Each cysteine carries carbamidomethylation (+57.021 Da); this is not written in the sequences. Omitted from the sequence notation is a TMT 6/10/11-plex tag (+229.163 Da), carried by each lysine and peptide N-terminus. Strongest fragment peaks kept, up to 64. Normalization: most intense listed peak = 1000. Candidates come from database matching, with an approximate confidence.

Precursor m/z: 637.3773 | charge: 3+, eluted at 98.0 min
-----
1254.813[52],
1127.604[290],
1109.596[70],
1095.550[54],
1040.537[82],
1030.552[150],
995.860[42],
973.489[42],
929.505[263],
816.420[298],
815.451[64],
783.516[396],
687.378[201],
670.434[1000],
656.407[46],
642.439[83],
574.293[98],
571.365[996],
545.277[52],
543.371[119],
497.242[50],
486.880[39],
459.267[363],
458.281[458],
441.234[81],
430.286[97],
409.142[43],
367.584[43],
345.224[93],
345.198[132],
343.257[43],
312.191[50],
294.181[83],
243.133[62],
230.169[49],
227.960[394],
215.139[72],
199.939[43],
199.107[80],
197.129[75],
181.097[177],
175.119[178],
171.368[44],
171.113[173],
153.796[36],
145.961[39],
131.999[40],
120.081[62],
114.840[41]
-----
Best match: DLLVLPTLELDNGLR
Assignment confidence: firm
Elemental formula: C83[13C]4H149N20[15N]O26
Monoisotopic mass: 1909.1087 Da
Share of listed intensity explained: 82%
Cleavages seen: 13 of 14
Organism: Drosophila melanogaster
Annotation:
-----
1254.813[52] (n/a),
1127.604[290] (y10),
1109.596[70] (y10-H2O),
1095.550[54] (n/a),
1040.537[82] (n/a),
1030.552[150] (y9),
995.860[42] (n/a),
973.489[42] (n/a),
929.505[263] (y8),
816.420[298] (y7),
815.451[64] (n/a),
783.516[396] (b5),
687.378[201] (y6),
670.434[1000] (b4),
656.407[46] (n/a),
642.439[83] (a4),
574.293[98] (y5),
571.365[996] (b3),
545.277[52] (n/a),
543.371[119] (a3),
497.242[50] (n/a),
486.880[39] (n/a),
459.267[363] (y4),
458.281[458] (b2),
441.234[81] (internal PTLE),
430.286[97] (a2),
409.142[43] (n/a),
367.584[43] (n/a),
345.224[93] (y3),
345.198[132] (b1),
343.257[43] (n/a),
312.191[50] (internal LPT),
294.181[83] (internal LPT-H2O),
243.133[62] (internal LE),
230.169[49] (intact tag),
227.960[394] (n/a),
215.139[72] (internal TL),
199.939[43] (n/a),
199.107[80] (internal PT),
197.129[75] (internal TL-H2O),
181.097[177] (internal PT-H2O),
175.119[178] (y1),
171.368[44] (n/a),
171.113[173] (internal GL),
153.796[36] (n/a),
145.961[39] (n/a),
131.999[40] (n/a),
120.081[62] (n/a),
114.840[41] (n/a)
-----

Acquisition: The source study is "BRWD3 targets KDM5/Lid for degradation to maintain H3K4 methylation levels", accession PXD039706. The biological source of the sample is Drosophila melanogaster. Sample details: material: embryos; time: 18-24 h after egg laying; extract: anti-HA immunoprecipitation; mixed conditions: BRWD3-HA IP and Oregon-R control IP, 3 replicates each. Protease used: trypsin. The peptide ions were fragmented by HCD; the mass spectrometer was Orbitrap Fusion.